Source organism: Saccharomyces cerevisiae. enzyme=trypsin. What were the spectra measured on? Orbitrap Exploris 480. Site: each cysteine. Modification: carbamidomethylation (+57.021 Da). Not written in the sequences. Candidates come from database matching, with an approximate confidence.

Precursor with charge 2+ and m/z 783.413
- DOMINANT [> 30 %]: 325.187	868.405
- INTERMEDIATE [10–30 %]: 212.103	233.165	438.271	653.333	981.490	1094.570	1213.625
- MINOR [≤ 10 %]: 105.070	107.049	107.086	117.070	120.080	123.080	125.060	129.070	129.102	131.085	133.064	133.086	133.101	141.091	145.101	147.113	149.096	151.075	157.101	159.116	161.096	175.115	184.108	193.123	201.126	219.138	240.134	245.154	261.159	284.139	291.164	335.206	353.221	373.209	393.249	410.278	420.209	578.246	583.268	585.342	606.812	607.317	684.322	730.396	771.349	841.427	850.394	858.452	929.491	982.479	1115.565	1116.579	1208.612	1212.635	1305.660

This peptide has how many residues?
A total of 14 residues.

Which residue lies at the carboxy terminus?
Lysine, K.

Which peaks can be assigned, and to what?
y8: 868.41
int PNL: 325.19
int PN: 212.10
y9: 981.49
int PNLL: 438.27
y10: 1094.57
y12++: 653.33
a2: 233.17
y12: 1305.66
F immonium: 120.08
y11: 1208.61
y8-H2O: 850.39
int PSTYE: 578.25
y1: 147.11
y1-H2O: 129.10
b2: 261.16
int PN-CO: 184.11
y7: 771.35
y3: 291.16
y6: 684.32
b5: 585.34
y4: 420.21
y5: 583.27

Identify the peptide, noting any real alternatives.
LFPNLLPSTYESGK - high